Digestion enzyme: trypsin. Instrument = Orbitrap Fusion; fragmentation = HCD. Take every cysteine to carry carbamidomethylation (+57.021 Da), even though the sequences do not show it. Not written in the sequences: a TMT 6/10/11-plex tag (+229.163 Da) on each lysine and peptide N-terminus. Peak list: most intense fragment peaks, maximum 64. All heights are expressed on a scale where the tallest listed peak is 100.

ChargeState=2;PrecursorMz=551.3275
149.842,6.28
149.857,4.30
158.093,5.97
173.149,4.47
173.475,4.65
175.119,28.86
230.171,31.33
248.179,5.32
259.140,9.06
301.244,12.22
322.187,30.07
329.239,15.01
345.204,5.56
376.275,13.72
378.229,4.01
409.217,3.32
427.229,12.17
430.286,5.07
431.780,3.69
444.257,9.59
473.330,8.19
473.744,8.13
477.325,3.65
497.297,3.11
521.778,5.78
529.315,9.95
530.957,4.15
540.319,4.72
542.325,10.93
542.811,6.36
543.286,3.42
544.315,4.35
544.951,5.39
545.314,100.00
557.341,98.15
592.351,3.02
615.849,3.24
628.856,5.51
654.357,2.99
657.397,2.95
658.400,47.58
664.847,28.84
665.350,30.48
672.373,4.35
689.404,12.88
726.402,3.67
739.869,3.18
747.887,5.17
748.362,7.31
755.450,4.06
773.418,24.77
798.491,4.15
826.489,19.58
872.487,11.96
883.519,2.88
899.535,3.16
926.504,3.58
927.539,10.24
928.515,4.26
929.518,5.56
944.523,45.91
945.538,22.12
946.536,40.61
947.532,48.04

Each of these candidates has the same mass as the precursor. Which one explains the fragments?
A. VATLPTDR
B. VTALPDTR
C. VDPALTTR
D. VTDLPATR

Candidate D.

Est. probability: 99%
Peak labels: 158.093 (y1-NH3); 175.119 (y1); 230.171 (cleaved tag); 259.140 (y2-NH3); 301.244 (a1); 329.239 (b1); 427.229 (y4-NH3); 430.286 (b2); 444.257 (y4); 540.319 (y5-NH3); 542.325 (p-H2O++); 542.811 (p-NH3++); 545.314 (b3); 557.341 (y5); 654.357 (y6-H2O); 658.400 (b4); 672.373 (y6); 755.450 (b5); 773.418 (y7); 798.491 (a6); 826.489 (b6); 927.539 (b7)